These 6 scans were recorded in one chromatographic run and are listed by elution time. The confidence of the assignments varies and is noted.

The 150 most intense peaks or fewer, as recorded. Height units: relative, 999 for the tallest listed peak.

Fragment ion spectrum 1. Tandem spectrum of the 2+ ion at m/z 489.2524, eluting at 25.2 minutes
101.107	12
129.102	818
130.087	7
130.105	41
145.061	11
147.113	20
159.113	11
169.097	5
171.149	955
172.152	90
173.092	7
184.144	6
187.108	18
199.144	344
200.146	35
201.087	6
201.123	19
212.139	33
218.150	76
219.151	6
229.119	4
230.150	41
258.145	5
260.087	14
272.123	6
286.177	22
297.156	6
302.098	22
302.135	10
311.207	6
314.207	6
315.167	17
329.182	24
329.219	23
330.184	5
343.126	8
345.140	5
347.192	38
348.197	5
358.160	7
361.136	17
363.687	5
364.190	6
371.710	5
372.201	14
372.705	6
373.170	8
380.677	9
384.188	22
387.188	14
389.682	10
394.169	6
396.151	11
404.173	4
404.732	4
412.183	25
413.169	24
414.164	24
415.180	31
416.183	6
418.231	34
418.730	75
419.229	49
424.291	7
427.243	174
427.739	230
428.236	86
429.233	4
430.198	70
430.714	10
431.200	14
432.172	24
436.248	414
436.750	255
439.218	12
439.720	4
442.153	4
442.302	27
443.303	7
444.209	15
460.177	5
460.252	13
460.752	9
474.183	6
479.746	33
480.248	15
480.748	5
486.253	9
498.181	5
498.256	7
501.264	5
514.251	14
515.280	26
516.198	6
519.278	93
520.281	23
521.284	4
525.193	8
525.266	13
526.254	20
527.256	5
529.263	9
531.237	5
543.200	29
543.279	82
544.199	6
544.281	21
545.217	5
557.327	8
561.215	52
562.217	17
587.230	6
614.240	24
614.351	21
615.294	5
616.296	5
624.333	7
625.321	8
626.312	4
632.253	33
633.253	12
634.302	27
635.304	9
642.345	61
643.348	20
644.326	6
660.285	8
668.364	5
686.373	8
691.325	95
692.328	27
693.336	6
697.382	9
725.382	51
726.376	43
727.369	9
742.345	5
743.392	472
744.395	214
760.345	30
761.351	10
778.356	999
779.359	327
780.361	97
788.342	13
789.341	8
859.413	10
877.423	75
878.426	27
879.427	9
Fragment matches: 147.113 y1 +K; 218.150 y2 +A; 347.192 y3 +E; 418.231 y4 +A; 519.278 y5 +T; 634.302 y6 +D; 691.325 y7 +G; 778.356 y8 +S; 389.682 y8^2+; 877.423 y9 +V; 439.218 y9^2+; 199.144 b2 +VV; 286.177 b3 +S; 129.102 y1-H2O; 130.087 y1-NH3; 201.123 y2-NH3; 329.182 y3-H2O; 501.264 y5-H2O; 760.345 y8-H2O; 380.677 y8-H2O^2+; 859.413 y9-H2O; 171.149 a2; 479.746 parent-H2O^2+; 145.061 int(SG); 159.113 int(VS-CO); 169.097 int(VS-H2O); 173.092 int(TA); 187.108 int(VS); 201.087 int(AE); 260.087 int(SGD); 272.123 int(AEA); 302.135 int(TAE); 345.140 int(GDTA); 361.136 int(SGDT); 373.170 int(TAEA); 101.107 imm. K; 130.105 y1-H2O isotope; 172.152 a2 isotope; 200.146 b2 isotope; 219.151 y2 isotope; 330.184 y3-H2O isotope; 348.197 y3 isotope; 439.720 y9^2+ isotope; 480.248 parent-H2O^2+ isotope; 480.748 parent-H2O^2+ 2nd isotope; 520.281 y5 isotope; 521.284 y5 2nd isotope; 635.304 y6 isotope; 692.328 y7 isotope; 693.336 y7 2nd isotope; 761.351 y8-H2O isotope; 779.359 y8 isotope; 780.361 y8 2nd isotope; 878.426 y9 isotope; 879.427 y9 2nd isotope
Peptide: VVSGDTAEAK isolated at M+1, probability 99%
Calculated mass: 975.4873 Da

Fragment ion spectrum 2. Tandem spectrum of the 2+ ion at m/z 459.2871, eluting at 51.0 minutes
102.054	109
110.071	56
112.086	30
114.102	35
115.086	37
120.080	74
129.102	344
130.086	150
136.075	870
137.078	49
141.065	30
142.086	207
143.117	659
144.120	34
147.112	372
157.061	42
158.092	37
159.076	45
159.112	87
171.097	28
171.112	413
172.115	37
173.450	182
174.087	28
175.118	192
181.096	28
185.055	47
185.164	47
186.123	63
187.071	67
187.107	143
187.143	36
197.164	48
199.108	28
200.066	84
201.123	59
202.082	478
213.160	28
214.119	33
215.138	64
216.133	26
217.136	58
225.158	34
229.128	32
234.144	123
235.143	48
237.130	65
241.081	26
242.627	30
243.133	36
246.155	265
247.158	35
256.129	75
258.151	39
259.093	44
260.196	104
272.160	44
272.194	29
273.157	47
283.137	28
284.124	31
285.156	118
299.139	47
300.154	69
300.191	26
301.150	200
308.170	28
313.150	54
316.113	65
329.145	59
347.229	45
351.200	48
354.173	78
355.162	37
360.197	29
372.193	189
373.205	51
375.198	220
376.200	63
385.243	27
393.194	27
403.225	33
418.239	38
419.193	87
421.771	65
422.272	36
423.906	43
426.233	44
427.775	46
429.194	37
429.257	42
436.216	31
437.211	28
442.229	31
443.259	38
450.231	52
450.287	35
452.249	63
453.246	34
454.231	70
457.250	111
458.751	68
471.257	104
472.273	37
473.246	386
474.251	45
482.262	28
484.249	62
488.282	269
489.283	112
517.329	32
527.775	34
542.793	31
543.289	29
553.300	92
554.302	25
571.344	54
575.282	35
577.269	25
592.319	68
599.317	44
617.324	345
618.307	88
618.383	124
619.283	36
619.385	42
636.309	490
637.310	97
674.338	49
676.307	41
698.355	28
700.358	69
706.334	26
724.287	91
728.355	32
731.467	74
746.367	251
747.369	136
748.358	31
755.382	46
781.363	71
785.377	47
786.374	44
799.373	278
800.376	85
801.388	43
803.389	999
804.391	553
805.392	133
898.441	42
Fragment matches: 147.112 y1 +K; 234.144 y2 +S; 347.229 y3 +I; 517.329 y5 +AV; 618.383 y6 +T; 731.467 y7 +L; 300.191 b2 +K[+58.0055]L; 472.273 b4 +TA; 571.344 b5 +V; 129.102 y1-H2O; 130.086 y1-NH3; 216.133 y2-H2O; 215.138 y4-NH3^2+; 159.112 a1; 272.194 a2; 450.287 parent-H2O^2+; 619.385 y6 isotope
Peptide: K[+58.0055]LTAVISK, probability 40%

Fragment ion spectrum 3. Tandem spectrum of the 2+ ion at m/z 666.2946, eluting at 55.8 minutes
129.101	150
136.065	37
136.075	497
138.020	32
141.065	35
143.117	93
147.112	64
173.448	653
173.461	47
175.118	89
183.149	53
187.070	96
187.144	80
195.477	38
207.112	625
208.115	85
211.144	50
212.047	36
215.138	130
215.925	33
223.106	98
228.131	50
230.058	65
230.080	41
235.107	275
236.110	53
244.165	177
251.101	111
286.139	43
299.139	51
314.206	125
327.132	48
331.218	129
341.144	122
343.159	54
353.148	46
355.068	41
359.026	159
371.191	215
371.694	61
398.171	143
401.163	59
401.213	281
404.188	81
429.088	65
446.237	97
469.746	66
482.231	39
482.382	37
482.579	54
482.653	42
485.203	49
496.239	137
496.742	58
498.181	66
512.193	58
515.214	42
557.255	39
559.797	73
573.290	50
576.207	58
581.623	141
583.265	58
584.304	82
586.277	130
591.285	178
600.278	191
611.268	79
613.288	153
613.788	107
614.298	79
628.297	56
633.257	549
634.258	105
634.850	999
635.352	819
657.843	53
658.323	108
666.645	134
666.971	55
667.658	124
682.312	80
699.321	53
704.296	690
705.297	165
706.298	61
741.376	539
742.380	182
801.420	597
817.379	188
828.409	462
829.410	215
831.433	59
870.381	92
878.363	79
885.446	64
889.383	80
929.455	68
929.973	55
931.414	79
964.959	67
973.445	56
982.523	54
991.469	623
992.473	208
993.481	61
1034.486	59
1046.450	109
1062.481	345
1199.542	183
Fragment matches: 175.118 y1 +R; 404.188 y4 +GS[+27.9949]G; 633.257 y7 +GGD; 704.296 y8 +A; 817.379 y9 +L; 931.414 y10 +N; 1046.450 y11 +D; 187.070 b2 +AD; 286.139 b3 +V; 401.163 b4 +D; 515.214 b5 +N; 628.297 b6 +L; 699.321 b7 +A; 498.181 b5-NH3; 611.268 b6-NH3; 682.312 b7-NH3; 634.258 y7 isotope; 705.297 y8 isotope; 706.298 y8 2nd isotope
Peptide: ADVDNLAGGDGS[+27.9949]GR, probability 85%
Calculated mass: 1330.5749 Da

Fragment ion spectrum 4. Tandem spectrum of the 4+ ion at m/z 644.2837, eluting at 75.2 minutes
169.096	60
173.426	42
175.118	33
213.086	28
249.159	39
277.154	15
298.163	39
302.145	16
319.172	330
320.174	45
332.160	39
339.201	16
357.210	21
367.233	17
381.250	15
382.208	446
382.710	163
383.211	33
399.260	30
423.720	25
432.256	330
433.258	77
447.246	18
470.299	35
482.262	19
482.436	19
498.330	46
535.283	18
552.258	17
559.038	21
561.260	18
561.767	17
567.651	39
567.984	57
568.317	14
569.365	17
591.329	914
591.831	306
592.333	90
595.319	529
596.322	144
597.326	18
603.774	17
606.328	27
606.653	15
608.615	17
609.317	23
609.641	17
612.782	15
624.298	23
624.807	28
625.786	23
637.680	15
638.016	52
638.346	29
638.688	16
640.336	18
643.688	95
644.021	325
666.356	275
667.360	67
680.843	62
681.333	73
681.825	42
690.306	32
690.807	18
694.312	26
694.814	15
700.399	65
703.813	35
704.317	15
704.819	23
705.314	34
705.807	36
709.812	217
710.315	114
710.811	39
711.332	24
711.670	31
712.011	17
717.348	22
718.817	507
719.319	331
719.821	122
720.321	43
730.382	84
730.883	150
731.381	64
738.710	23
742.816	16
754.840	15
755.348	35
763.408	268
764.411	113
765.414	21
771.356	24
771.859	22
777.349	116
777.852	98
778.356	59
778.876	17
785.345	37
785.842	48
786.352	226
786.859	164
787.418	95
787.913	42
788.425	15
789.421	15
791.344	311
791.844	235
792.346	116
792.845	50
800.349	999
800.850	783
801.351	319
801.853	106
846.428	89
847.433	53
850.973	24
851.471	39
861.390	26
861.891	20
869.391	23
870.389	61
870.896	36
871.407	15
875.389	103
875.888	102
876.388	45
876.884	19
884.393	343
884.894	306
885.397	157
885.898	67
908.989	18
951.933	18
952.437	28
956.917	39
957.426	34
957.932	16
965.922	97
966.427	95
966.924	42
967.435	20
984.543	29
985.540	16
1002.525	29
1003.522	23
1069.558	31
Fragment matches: none
Peptide: not identified

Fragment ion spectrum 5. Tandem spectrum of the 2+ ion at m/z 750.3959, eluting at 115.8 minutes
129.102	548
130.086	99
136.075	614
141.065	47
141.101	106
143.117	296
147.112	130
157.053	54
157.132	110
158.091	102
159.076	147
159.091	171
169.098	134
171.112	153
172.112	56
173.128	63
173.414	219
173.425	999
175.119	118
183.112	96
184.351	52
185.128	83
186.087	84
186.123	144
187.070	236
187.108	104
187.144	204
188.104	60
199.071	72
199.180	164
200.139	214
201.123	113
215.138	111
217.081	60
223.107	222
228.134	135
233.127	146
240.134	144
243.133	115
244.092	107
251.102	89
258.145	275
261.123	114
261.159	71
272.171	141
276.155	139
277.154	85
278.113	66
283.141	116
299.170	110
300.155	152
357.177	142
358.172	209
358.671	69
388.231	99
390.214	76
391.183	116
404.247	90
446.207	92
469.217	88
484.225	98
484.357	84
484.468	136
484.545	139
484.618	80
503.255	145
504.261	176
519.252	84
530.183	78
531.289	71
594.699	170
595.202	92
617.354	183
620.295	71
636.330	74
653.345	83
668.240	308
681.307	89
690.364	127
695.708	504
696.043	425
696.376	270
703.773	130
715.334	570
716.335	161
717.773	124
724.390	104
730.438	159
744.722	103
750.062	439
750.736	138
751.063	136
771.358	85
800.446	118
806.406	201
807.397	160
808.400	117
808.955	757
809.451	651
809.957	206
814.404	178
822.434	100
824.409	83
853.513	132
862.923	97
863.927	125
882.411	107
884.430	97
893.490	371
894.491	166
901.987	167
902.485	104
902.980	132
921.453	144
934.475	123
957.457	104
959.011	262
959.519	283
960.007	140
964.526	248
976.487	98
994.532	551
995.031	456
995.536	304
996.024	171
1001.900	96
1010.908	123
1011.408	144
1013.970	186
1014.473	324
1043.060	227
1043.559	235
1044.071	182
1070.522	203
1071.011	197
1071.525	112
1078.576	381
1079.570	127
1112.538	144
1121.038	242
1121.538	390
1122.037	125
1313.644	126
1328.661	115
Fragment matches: 147.112 y1 +K; 276.155 y2 +E; 391.183 y3 +D; 504.261 y4 +L; 617.354 y5 +L; 730.438 y6 +L; 893.490 y7 +Y; 964.526 y8 +A; 1078.576 y9 +N; 1328.661 y11 +SY; 171.112 b2 +GI; 258.145 b3 +S; 129.102 y1-H2O; 130.086 y1-NH3; 240.134 b3-H2O; 143.117 a2; 136.075 imm. Y; 894.491 y7 isotope; 1079.570 y9 isotope
Peptide: GISYNAYLLLDEK isolated at M+1, probability 99%
Calculated mass: 1497.7715 Da

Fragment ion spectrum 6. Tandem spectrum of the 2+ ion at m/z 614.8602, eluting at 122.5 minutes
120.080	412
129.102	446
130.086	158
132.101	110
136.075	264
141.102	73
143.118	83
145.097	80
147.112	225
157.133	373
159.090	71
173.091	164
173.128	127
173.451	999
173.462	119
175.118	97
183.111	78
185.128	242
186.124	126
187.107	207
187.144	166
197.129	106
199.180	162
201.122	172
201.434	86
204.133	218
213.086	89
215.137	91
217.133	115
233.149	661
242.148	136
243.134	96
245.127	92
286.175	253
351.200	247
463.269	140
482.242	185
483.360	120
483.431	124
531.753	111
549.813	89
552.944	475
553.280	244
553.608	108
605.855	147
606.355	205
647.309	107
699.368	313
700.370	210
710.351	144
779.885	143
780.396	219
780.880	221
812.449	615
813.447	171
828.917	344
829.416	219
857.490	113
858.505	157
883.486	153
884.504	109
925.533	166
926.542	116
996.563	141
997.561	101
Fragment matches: 132.101 y1 +I; 233.149 y2 +T; 185.128 b2 +LA; 699.368 b6; 812.449 b7 +I; 925.533 b8 +L; 463.269 b8^2+; 996.563 b9 +A; 215.137 y2-H2O; 286.175 y3-H2O; 157.133 a2; 605.855 parent-H2O^2+; 606.355 parent-H2O^2+ isotope; 700.370 b6 isotope; 813.447 b7 isotope; 926.542 b8 isotope; 997.561 b9 isotope
Peptide: LAK[+58.0055]AQEILATI, probability 70%

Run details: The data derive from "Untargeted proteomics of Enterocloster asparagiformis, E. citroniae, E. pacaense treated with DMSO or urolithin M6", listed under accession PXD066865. The sample: material: cell lysate; treatment: vehicle (DMSO); time: 4 h. Digestion was done with trypsin. Instrument = Orbitrap Fusion.